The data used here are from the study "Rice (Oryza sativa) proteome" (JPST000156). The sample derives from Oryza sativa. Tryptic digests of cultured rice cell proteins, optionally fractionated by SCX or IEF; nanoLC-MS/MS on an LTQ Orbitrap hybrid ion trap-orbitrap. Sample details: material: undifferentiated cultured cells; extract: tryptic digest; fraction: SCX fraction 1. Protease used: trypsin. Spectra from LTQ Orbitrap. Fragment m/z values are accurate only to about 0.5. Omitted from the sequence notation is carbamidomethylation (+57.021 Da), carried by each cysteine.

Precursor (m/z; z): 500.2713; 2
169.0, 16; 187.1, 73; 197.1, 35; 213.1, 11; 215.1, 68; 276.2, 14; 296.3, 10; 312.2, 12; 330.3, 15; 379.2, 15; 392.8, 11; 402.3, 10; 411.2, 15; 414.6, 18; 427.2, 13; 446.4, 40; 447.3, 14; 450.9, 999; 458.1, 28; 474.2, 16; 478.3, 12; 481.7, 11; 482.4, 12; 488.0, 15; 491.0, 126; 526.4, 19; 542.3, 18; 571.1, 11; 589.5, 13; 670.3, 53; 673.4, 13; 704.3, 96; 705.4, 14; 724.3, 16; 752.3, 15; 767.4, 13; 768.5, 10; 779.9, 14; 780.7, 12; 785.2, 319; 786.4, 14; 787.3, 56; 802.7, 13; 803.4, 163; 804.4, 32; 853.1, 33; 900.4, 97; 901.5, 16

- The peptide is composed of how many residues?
  Number of residues: 9.

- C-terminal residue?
  Lysine, symbol K.

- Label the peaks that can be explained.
  450.9  y8^2+
803.4  y7
491.0  precursor-H2O^2+
900.4  y8
704.3  y6
197.1  b2
804.4  y7 isotope
901.5  y8 isotope
705.4  y6 isotope

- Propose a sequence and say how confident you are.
  VPVDDVVEK
How sure: 99%
Other contenders: none

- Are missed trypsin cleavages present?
  The peptide contains none.

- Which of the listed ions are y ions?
  y6, y7 and y8.

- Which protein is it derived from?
  Os01g0169900 protein (Os01g0169900, A0A0P0UZ28), residues 522 to 530.

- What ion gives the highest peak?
  The ion at m/z 450.9 is y8^2+, corresponding to the last 8 residues (PVDDVVEK), charge 2+.